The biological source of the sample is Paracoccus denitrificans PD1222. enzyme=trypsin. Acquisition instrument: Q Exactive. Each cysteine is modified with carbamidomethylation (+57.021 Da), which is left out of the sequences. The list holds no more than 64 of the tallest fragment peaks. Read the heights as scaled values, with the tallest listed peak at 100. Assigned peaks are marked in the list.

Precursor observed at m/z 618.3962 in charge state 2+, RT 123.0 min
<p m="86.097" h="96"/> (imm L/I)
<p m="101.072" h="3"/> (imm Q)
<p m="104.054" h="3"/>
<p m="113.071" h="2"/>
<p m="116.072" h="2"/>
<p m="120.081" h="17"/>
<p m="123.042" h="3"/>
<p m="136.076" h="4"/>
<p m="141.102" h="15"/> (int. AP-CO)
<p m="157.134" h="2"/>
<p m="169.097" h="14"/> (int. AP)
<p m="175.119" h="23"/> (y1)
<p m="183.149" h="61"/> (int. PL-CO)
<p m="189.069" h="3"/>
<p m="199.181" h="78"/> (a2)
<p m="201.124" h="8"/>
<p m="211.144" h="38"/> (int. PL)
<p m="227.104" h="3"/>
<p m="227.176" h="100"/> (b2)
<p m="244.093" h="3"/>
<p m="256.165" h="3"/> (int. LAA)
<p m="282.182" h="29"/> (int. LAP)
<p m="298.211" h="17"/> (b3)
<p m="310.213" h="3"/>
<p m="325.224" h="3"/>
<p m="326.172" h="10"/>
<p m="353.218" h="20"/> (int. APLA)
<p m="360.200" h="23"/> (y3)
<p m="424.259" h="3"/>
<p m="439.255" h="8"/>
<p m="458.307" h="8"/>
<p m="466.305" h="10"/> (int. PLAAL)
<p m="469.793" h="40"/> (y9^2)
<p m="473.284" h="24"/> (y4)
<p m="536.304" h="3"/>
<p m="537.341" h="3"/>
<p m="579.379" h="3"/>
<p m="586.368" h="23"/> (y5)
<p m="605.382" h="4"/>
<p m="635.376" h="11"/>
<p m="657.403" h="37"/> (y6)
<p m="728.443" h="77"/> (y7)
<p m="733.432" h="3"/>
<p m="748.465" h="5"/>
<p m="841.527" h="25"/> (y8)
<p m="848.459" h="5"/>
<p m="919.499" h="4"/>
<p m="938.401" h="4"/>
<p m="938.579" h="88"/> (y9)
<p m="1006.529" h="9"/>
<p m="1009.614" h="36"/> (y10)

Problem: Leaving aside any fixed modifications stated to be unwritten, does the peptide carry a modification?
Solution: No, nothing to report.

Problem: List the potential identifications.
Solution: LLAPLAALLGQR (confidence 99%)

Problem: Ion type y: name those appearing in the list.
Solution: y1, y3, y4, y5, y6, y7, y8, y9 and y10.

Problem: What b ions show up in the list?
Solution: b2 and b3.

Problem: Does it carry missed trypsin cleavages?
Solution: No, none.

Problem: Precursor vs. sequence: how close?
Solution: Calculated m/z: 618.3953; error: +1.4 ppm.